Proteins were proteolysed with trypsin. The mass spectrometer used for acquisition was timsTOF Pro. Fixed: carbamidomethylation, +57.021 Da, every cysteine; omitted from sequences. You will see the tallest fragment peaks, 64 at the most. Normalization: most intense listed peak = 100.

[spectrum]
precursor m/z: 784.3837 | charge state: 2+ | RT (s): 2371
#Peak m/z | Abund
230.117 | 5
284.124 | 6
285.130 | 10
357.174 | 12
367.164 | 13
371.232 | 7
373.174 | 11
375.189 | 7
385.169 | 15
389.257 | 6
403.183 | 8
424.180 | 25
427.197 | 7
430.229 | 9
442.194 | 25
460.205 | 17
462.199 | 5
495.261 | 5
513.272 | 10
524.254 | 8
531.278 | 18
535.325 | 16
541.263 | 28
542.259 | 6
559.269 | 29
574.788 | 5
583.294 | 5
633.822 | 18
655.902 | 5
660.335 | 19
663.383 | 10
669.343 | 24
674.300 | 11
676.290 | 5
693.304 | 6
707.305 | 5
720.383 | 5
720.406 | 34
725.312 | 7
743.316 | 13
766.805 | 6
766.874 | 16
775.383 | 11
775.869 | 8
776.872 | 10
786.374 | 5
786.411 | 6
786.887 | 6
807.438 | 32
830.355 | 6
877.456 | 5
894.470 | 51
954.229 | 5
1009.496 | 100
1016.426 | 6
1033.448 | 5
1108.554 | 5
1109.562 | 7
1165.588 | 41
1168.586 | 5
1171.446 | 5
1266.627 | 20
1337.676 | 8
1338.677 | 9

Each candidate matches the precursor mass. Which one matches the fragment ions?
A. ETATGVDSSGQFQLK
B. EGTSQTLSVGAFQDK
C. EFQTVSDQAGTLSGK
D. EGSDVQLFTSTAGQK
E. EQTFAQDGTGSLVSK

A

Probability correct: 99%
What each peak is:
y9 1009.496
y8 894.470
y11 1165.588
y6 720.406
y7 807.438
b6 559.269
b6-18 541.263
b5-18 442.194
y13^2+ 669.343
y12 1266.627
y13-18^2+ 660.335
y12^2+ 633.822
a6 531.278
b5 460.205
y4 535.325
b4-18 385.169
b8-18 743.316
int TGVD 373.174
b7 674.300
precursor-18^2+ 775.383
y5 663.383
y13 13C 1338.677
y13 1337.676
b4 403.183
precursor-17^2+ 775.869
y3-17 371.232
a4 375.189
b9-18 830.355
b3-18 284.124
b11-17 1016.426
y11^2+ 583.294
y11-17^2+ 574.788
y10 1108.554
b11 1033.448